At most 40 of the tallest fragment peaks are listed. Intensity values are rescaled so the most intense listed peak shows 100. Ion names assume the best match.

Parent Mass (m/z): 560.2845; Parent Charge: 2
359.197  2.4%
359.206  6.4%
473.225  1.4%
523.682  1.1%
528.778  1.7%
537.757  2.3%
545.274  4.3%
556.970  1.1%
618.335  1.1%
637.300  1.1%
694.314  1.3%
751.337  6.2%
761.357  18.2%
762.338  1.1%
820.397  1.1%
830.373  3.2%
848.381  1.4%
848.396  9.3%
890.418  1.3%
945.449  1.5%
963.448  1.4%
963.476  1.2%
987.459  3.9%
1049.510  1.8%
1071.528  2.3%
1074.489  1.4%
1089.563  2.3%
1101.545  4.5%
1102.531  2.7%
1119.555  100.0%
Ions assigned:
359.206,y3
761.357,b7
820.397,a8
830.373,b8-H2O
848.396,b8
945.449,b9
1119.555,p
Top hit: NFINSNASPR, probability 0.90
Chemical formula: C47H74N16O16 | Matched intensity: 74% | Backbone bonds with an ion: 3 of 9 | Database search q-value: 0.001 | Observed mass: 1118.554 Da | Stretches of unproven order: N1-A7

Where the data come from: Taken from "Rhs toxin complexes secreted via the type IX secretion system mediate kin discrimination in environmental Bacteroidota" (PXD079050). Species: Chryseobacterium nematophagum. Recorded for this sample: material: culture supernatant (secreted proteins); time: overnight culture; extract: TCA precipitation. The peptides come from proteins digested with trypsin. MS used: timsTOF HT.